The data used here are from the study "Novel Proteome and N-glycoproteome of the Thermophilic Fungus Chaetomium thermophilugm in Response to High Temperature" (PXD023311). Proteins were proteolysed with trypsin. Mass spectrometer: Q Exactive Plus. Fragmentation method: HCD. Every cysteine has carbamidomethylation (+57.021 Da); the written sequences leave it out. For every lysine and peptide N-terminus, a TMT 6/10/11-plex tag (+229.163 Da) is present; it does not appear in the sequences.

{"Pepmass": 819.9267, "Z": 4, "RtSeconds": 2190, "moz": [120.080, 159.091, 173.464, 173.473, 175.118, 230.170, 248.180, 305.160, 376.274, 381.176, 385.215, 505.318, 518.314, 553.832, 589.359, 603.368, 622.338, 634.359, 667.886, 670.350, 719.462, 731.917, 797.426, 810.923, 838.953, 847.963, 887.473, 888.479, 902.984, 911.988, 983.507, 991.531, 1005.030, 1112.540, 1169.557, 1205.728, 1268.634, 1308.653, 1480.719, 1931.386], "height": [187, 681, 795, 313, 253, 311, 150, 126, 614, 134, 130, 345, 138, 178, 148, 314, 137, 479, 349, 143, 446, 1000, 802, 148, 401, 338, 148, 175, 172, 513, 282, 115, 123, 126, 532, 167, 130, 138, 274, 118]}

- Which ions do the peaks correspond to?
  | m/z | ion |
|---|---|
| 376.27 | y1 +K |
| 505.32 | y2 +E |
| 634.36 | y3 +E |
| 797.43 | y4 +Y |
| 983.51 | y5 +W |
| 1112.54 | y6 +E |
| 1169.56 | y7 +G |
| 1268.63 | y8 +V |
| 518.31 | b5 2+ |
| 553.83 | b6 2+ +A |
| 1205.73 | b7 +V |
| 603.37 | b7 2+ |
| 667.89 | b8 2+ +E |
| 731.92 | b9 2+ +Q |
| 847.96 | b11 2+ +MT |
| 911.99 | b12 2+ +Q |
| 1005.03 | b13 2+ +W |
| 838.95 | b11-H2O 2+ |
| 902.98 | b12-H2O 2+ |
| 159.09 | imm W |
| 230.17 | cleaved tag |

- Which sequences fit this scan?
  KVAYDAVEQMTQWVGEWYEEK
Posterior probability: 0.99

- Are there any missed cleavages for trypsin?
  Yes, 1; the enzyme did not cut after K1.

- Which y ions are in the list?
  y1, y2, y3, y4, y5, y6, y7 and y8.